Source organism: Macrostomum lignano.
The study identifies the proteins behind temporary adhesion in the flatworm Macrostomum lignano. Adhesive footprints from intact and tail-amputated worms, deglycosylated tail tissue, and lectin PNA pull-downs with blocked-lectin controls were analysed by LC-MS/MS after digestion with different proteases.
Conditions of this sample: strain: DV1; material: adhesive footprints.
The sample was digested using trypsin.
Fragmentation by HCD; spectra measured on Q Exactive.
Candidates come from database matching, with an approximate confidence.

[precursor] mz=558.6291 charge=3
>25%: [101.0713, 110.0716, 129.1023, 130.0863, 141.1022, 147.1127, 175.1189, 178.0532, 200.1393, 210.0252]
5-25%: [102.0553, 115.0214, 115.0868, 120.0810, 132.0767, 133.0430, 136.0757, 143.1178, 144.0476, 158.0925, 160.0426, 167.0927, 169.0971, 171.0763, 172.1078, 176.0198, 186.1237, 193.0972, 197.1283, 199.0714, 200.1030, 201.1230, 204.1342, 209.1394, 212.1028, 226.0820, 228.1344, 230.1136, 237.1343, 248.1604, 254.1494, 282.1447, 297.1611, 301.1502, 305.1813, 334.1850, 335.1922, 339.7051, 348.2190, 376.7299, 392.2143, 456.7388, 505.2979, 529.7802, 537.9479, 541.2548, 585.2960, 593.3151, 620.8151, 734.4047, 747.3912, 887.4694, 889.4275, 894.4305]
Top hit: [+57.0215]-KNRPNIC[+57.0215]TQAVSTK (0.70) / K[+57.0215]NRPNIC[+57.0215]TQAVSTK (0.15)
Positional isomers that this scan does not fully resolve.
Matched peaks (first sequence):
147.11	y1
248.16	y2
335.19	y3
505.30	y5
734.40	y7
894.43	y8
186.12	b1
334.19	b5++
585.30	b9++
620.82	b10++
129.10	y1-H2O
130.09	y1-NH3
101.07	immonium Q
133.04	immonium C(cam)